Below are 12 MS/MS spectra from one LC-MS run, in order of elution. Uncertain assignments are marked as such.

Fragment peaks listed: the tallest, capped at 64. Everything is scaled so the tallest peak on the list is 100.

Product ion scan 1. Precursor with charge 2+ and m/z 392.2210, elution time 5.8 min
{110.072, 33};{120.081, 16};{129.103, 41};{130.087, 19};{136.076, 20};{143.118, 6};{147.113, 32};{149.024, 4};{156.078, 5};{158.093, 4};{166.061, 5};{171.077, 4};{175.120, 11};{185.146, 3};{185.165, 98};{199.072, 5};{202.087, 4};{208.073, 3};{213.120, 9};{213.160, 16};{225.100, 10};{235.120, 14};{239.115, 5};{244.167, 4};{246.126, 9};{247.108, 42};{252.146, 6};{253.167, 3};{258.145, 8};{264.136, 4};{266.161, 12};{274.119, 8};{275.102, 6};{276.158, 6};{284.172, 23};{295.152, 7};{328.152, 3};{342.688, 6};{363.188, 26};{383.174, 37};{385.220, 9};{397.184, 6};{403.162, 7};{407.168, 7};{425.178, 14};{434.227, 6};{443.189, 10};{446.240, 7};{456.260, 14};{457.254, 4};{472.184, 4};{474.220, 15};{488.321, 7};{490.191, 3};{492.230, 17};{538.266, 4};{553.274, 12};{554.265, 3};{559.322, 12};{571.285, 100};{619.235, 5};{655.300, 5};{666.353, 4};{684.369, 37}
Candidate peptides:
1) VIDATHK, probability 0.98
Fragment matches:
| m/z | ion |
|---|---|
| 147.11 | y1 |
| 284.17 | y2 |
| 385.22 | y3 |
| 456.26 | y4 |
| 571.29 | y5 |
| 684.37 | y6 |
| 342.69 | y6^2 |
| 213.16 | b2 |
| 129.10 | y1-18 |
| 130.09 | y1-17 |
| 266.16 | y2-18 |
| 553.27 | y5-18 |
| 666.35 | y6-18 |
| 185.17 | a2 |
| 239.12 | int(TH) |
| 425.18 | int(DATH) |
| 110.07 | Imm-H |

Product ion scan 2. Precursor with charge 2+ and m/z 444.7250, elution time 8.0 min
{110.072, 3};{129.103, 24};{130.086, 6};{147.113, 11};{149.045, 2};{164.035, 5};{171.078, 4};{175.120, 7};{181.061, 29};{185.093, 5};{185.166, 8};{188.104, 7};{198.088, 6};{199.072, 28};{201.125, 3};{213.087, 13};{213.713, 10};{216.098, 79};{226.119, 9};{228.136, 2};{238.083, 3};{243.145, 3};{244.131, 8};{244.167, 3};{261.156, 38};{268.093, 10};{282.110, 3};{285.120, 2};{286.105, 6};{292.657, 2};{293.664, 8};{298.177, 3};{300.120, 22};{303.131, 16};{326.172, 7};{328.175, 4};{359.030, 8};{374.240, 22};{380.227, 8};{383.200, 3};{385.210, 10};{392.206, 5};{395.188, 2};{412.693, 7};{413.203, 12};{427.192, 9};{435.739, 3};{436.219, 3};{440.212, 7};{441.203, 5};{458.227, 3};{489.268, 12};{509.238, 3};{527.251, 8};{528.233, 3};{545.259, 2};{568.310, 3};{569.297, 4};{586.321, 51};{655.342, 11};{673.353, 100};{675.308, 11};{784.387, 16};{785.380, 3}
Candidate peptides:
1) SQSPDINK, probability 0.98
Fragment matches:
| m/z | ion |
|---|---|
| 147.11 | y1 |
| 261.16 | y2 |
| 374.24 | y3 |
| 489.27 | y4 |
| 586.32 | y5 |
| 293.66 | y5^2 |
| 673.35 | y6 |
| 216.10 | b2 |
| 303.13 | b3 |
| 129.10 | y1-18 |
| 130.09 | y1-17 |
| 243.15 | y2-18 |
| 244.13 | y2-17 |
| 568.31 | y5-18 |
| 569.30 | y5-17 |
| 655.34 | y6-18 |
| 328.18 | y6-18^2 |
| 784.39 | y7-17 |
| 392.21 | y7-18^2 |
| 198.09 | b2-18 |
| 199.07 | b2-17 |
| 285.12 | b3-18 |
| 286.11 | b3-17 |
| 188.10 | a2 |
| 185.09 | int(SP) |
| 213.09 | int(PD) |
| 228.14 | int(IN) |
| 282.11 | int(SPD-18) |
| 300.12 | int(SPD) |
| 326.17 | int(PDI) |
| 413.20 | int(SPDI) |
| 440.21 | int(PDIN) |

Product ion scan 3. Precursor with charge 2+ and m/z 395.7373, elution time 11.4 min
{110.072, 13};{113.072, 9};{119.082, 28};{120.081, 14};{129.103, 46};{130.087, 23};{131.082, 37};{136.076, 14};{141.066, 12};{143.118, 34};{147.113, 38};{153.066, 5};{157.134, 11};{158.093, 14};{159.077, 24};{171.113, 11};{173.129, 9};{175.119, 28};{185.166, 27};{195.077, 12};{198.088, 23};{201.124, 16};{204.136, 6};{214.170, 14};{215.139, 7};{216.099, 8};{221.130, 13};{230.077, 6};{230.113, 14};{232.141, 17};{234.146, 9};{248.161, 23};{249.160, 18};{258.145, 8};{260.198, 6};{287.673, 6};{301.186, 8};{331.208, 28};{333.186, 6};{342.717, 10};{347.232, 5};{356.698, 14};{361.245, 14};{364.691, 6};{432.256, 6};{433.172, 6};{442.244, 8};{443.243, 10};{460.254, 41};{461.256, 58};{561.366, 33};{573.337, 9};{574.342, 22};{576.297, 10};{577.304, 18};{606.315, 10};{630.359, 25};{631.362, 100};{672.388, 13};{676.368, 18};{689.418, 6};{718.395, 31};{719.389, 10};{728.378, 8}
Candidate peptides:
1) TQSILTK, probability 0.70
2) other, probability 0.30
Fragment matches:
| m/z | ion |
|---|---|
| 147.11 | y1 |
| 248.16 | y2 |
| 361.25 | y3 |
| 561.37 | y5 |
| 689.42 | y6 |
| 230.11 | b2 |
| 129.10 | y1-18 |
| 130.09 | y1-17 |
| 672.39 | y6-17 |

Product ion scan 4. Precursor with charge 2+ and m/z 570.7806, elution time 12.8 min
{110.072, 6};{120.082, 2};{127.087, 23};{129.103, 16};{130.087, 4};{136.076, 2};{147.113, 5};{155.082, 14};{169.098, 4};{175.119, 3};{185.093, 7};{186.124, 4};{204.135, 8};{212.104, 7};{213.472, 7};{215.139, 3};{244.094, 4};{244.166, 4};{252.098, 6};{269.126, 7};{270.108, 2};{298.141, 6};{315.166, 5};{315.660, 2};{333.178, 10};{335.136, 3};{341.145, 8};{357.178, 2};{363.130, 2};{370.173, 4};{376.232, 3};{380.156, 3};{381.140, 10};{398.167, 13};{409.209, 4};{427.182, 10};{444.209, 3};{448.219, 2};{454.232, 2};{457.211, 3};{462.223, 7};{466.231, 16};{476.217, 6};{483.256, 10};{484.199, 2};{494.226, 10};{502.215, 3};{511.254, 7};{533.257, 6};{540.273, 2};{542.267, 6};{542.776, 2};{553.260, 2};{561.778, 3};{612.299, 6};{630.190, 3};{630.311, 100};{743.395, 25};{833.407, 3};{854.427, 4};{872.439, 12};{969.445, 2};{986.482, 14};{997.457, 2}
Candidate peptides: none found

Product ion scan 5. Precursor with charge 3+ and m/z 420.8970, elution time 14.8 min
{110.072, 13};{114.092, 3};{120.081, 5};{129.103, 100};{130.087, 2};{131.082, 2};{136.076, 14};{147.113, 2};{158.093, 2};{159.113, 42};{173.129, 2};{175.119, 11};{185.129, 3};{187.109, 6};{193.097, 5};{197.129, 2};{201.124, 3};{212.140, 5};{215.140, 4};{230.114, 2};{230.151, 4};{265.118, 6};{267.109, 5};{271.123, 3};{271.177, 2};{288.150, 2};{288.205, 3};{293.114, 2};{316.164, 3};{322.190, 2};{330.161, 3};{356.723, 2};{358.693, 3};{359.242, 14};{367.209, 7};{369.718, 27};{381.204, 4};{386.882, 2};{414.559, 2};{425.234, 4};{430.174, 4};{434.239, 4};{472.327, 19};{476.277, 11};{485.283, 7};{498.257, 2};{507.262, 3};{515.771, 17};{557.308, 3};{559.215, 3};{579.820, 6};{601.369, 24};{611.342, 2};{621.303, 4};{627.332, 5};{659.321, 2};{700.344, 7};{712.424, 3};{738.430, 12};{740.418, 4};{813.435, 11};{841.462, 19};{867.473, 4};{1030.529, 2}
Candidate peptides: none found

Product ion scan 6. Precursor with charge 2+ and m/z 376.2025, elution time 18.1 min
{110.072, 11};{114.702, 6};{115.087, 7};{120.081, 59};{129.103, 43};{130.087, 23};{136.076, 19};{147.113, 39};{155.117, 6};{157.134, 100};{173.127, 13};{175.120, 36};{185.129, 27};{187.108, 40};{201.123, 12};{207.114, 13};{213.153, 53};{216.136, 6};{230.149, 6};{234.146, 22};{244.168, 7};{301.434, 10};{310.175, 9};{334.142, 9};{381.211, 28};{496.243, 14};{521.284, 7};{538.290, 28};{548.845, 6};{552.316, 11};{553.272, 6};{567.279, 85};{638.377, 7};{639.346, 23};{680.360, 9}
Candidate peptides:
1) ALADFSK, probability 0.98
Fragment matches:
| m/z | ion |
|---|---|
| 147.11 | y1 |
| 234.15 | y2 |
| 381.21 | y3 |
| 496.24 | y4 |
| 567.28 | y5 |
| 680.36 | y6 |
| 185.13 | b2 |
| 129.10 | y1-18 |
| 130.09 | y1-17 |
| 216.14 | y2-18 |
| 157.13 | a2 |
| 334.14 | int(ADF) |
| 120.08 | Imm-F |

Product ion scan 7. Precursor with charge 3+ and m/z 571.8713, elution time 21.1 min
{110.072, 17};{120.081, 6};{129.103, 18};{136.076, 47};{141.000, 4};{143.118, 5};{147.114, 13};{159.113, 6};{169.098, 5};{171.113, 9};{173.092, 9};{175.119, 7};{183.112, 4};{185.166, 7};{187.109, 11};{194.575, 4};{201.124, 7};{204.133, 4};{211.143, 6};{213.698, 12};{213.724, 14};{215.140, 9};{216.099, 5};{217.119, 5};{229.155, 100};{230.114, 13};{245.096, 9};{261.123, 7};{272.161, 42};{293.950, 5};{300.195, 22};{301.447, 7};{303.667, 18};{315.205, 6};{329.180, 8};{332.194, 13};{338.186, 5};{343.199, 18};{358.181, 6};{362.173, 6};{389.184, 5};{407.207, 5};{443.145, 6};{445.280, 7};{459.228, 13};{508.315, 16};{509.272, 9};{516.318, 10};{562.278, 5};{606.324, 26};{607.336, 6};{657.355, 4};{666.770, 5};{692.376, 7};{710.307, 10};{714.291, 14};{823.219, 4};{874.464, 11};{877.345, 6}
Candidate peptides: no reliable match

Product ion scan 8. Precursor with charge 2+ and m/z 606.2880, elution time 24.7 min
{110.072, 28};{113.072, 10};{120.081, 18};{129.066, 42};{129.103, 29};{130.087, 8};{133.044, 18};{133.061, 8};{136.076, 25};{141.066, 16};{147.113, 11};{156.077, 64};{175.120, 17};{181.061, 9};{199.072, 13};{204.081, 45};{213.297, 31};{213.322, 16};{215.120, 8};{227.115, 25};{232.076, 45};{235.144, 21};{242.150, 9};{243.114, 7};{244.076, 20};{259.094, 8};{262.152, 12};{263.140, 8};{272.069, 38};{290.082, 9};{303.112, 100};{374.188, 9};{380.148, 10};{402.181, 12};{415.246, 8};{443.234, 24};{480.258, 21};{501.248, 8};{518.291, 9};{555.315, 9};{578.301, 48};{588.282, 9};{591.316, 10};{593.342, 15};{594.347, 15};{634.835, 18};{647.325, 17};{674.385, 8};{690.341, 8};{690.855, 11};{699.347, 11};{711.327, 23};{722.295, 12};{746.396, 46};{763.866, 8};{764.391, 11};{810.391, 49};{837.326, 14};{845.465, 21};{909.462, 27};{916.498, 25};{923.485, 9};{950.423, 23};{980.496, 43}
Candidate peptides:
1) C[+57.0215]AAVVQM[+15.9949]FNR, probability 0.70
2) other, probability 0.30
Fragment matches:
| m/z | ion |
|---|---|
| 175.12 | y1 |
| 711.33 | y5 |
| 810.39 | y6 |
| 909.46 | y7 |
| 980.50 | y8 |
| 232.08 | b2 |
| 303.11 | b3 |
| 402.18 | b4 |
| 501.25 | b5 |
| 647.33 | y5-64 |
| 746.40 | y6-64 |
| 845.47 | y7-64 |
| 916.50 | y8-64 |
| 133.04 | a1 |
| 204.08 | a2 |
| 374.19 | a4 |
| 242.15 | int(AAV) |
| 120.08 | Imm-F |

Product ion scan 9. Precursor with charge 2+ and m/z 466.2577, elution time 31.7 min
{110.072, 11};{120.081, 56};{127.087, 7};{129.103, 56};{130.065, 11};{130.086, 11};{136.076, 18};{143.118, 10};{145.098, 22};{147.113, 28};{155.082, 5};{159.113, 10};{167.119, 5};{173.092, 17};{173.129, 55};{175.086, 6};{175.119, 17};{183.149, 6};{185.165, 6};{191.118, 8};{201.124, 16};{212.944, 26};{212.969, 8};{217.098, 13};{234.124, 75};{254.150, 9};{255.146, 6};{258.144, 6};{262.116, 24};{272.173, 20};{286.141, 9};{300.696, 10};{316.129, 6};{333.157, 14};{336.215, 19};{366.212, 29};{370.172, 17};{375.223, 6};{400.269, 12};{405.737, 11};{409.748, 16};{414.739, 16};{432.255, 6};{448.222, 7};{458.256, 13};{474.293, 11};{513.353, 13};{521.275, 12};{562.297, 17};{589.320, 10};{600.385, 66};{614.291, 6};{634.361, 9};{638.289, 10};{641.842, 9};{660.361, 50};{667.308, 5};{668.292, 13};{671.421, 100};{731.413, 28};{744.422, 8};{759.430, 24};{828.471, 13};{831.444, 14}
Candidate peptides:
1) ATVADVLDK, probability 0.95
Fragment matches:
| m/z | ion |
|---|---|
| 147.11 | y1 |
| 375.22 | y3 |
| 474.29 | y4 |
| 589.32 | y5 |
| 660.36 | y6 |
| 759.43 | y7 |
| 173.09 | b2 |
| 129.10 | y1-18 |
| 130.09 | y1-17 |
| 155.08 | b2-18 |
| 254.15 | b3-18 |
| 145.10 | a2 |

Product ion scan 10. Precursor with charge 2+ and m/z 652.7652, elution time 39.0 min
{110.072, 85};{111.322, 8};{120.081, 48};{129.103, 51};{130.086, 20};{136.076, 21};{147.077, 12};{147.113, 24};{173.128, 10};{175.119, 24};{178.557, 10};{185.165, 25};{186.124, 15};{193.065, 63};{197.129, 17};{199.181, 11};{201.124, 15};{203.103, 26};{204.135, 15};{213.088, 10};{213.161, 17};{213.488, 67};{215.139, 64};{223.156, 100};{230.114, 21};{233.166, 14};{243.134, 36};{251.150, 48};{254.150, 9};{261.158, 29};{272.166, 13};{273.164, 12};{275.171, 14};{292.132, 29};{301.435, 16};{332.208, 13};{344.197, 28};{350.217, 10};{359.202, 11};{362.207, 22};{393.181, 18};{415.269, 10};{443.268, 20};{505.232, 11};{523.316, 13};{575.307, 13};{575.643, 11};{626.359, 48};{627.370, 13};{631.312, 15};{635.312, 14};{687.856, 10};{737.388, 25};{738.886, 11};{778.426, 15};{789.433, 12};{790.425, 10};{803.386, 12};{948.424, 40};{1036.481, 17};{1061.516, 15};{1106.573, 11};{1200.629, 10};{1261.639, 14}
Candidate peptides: unidentified

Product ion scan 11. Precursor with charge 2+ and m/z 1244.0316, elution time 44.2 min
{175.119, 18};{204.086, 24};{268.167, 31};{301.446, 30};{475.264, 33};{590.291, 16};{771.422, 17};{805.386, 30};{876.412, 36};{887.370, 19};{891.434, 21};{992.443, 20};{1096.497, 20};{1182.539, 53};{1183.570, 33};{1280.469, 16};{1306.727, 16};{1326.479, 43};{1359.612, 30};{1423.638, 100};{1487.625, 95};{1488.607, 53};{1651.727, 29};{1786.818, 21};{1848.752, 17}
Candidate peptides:
1) ADC[+57.0215]TGPVADLPM[+15.9949]M[+15.9949]GYANTDQTAR, probability 0.90
Fragment matches:
| m/z | ion |
|---|---|
| 175.12 | y1 |
| 475.26 | y4 |
| 590.29 | y5 |
| 805.39 | y7 |
| 876.41 | y8 |
| 1096.50 | y10 |
| 1487.63 | y13 |
| 887.37 | b9 |
| 1423.64 | y13-64 |
| 268.17 | int(PVA) |

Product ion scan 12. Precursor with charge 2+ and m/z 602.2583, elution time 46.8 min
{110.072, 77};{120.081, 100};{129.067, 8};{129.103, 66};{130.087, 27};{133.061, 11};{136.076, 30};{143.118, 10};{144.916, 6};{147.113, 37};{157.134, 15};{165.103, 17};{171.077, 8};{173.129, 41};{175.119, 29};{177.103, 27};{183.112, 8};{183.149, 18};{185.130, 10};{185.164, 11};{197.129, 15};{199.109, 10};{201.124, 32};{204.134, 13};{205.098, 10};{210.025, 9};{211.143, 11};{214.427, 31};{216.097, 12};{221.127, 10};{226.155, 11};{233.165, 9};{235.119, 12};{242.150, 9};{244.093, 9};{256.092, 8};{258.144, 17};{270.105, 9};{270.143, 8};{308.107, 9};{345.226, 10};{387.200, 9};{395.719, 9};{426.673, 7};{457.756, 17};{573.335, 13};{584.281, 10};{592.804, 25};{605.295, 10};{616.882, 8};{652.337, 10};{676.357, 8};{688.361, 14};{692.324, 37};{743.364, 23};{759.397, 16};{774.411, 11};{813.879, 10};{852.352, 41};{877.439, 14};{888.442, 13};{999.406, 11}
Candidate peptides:
1) GFFC[+57.0215]SDDSIR, probability 0.80
2) other, probability 0.20
Fragment matches:
| m/z | ion |
|---|---|
| 175.12 | y1 |
| 605.30 | y5 |
| 692.32 | y6 |
| 852.35 | y7 |
| 426.67 | y7^2 |
| 999.41 | y8 |
| 205.10 | b2 |
| 177.10 | a2 |
| 120.08 | Imm-F |

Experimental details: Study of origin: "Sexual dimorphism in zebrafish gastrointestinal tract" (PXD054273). This sample is of Danio rerio origin. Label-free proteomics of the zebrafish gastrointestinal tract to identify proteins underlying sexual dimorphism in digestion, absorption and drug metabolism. GI tract homogenized in 1% SDS with sonication; proteins run ~2 cm into 12% SDS-PAGE, in-gel reduction, alkylation and trypsin digestion; peptides extracted with formic acid/acetonitrile; label-free LC-MS/MS on Q Exactive HF. Recorded for this sample: material: gastrointestinal tract. The digestion used trypsin. Precursors were fragmented using HCD; instrument: Q Exactive HF.